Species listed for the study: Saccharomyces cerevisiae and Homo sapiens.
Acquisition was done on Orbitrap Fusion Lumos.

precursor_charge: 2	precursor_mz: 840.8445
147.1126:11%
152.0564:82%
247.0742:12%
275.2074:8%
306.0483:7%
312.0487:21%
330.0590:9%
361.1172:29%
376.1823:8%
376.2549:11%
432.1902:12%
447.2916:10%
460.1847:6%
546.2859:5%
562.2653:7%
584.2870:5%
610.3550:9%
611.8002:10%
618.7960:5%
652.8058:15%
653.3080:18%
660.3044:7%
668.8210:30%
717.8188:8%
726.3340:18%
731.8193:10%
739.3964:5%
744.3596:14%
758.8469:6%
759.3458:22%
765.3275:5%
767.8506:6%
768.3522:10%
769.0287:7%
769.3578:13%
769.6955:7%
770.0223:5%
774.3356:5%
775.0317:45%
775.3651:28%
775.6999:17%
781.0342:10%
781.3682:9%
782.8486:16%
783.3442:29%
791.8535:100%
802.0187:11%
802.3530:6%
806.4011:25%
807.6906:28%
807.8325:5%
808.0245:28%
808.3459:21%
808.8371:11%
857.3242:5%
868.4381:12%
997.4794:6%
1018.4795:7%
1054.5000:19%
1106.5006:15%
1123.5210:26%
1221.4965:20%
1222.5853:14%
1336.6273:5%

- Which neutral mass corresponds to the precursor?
  1679.674 Da, i.e. (m/z − 1.00728) × 2.

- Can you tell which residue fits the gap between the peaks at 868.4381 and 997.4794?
  They sit 129.0413 apart, and that matches glutamate (E) (residue mass 129.0426).

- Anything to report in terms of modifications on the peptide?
  Yes; phosphorylation on S5.

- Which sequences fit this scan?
  * MDNVS(ph)GEEEYATKK 0.99

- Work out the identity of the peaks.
    791.8535 precursor-98^2
  668.8210 y12-98^2
  361.1172 b3
  1123.5210 y10-98
  1221.4965 y10
  1054.5000 y9
  726.3340 y13-98^2
  1222.5853 y11-98
  432.1902 a4
  247.0742 b2
  868.4381 y7
  147.1126 y1
  376.2549 y3
  447.2916 y4
  611.8002 y11-98^2
  610.3550 y5
  275.2074 y2
  562.2653 y10-98^2
  460.1847 b4
  997.4794 y8
  739.3964 y6
  1336.6273 y12-98

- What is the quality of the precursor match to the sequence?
  Calculation gives m/z 840.8448, hence an error of -0.3 ppm.

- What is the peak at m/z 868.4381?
  m/z: 868.4381 | Ion: y7 | Description: the last 7 residues (EEYATKK), charge 1+